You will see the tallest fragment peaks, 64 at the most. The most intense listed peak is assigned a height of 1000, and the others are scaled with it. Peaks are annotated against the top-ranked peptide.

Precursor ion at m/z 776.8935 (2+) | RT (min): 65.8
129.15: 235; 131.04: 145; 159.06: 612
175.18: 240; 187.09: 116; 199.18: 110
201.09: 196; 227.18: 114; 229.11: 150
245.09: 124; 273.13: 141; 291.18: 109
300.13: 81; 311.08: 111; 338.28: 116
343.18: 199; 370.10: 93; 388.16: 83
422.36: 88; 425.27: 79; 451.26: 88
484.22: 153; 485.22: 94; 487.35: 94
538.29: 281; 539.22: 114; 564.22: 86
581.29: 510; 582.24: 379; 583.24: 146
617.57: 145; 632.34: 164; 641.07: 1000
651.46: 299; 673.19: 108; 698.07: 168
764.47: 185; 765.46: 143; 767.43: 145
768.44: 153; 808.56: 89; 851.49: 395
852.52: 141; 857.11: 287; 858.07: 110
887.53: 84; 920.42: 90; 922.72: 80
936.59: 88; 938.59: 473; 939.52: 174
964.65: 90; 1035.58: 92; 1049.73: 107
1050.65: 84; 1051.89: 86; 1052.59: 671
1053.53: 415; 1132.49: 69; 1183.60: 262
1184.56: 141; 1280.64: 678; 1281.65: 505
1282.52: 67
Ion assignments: 131.04 (a(2)) | 159.06 (b(2)) | 175.18 (y(1)) | 245.09 (a(3)) | 273.13 (b(3)) | 338.28 (y(2)) | 370.10 (b(4)) | 451.26 (y(3)) | 484.22 (b(5)-NH3) | 538.29 (y(4)) | 539.22 (y(4) iso1) | 641.07 (y(11) 2+) | 651.46 (y(5)) | 698.07 (y(12) 2+) | 764.47 (y(6)) | 851.49 (y(7)) | 852.52 (y(7) iso1) | 938.59 (y(8)) | 939.52 (y(8) iso1) | 1035.58 (y(9)-NH3) | 1052.59 (y(9)) | 1053.53 (y(9) iso1) | 1183.60 (y(10)) | 1184.56 (y(10) iso1) | 1280.64 (y(11)) | 1281.65 (y(11) iso1)
Top hit: SANPMNSSLLSLYR, probability 0.99
Mods: none
Formula: C66H109N19O22S
Precursor mass error: +0.6 ppm
Matched intensity: 60%
Backbone bonds with an ion: 12 of 13
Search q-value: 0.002
Protein match: Nuclear valosin-containing protein-like (Nvl, Q9DBY8)
Protein's organism: Mus musculus
Observed mass: 1551.772 Da
Order taken from the database: S1-A2

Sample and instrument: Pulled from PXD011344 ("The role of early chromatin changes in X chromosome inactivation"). Organism of origin: Mus musculus. Sample conditions: strain: TX1072 female embryonic stem cell line or derived clone; material: embryonic stem cell nuclear extract; extract: anti-FLAG immunoprecipitation, on-bead digest. Enzyme: trypsin. Fragmentation: HCD; instrument: Orbitrap Fusion. Fragments were measured at unit resolution, so match them within 0.5 m/z.